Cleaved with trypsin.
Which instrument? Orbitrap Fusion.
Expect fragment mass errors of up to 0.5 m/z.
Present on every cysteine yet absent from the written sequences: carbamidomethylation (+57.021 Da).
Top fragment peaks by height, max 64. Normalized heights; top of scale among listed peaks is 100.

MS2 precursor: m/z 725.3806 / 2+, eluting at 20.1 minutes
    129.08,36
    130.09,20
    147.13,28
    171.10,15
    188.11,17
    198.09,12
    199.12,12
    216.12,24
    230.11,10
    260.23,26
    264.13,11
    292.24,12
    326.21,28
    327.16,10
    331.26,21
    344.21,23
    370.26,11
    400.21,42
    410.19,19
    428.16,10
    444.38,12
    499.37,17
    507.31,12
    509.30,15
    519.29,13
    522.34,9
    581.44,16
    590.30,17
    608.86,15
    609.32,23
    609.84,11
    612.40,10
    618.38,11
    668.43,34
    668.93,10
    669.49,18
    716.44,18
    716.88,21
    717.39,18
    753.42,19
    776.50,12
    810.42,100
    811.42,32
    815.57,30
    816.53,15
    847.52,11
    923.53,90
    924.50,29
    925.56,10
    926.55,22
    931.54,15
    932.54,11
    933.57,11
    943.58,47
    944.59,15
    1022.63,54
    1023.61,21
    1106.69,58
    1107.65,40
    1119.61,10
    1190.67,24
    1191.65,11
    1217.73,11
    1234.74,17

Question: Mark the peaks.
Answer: y1 +K (147.13), y2 +I (260.23), y3 +A (331.26), y4 +I (444.38), y5 +H (581.44), y6 +S (668.43), y7 +F (815.57), y8 +Q (943.58), y9 +Y (1106.69), y10 +Q (1234.74), b2 +NT (216.12), b3 +Q (344.21), b4 +Y (507.31), b9 (1119.61), b10 +A (1190.67), y1-H2O (129.08), y8-NH3 (926.55), b2-H2O (198.09), b2-NH3 (199.12), b3-H2O (326.21), a2 (188.11), precursor-H2O²⁺ (716.44), y7+i (816.53), y8+i (944.59), y9+i (1107.65), b10+i (1191.65)

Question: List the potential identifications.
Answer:
1) NTQYQFSHIAIK - 99%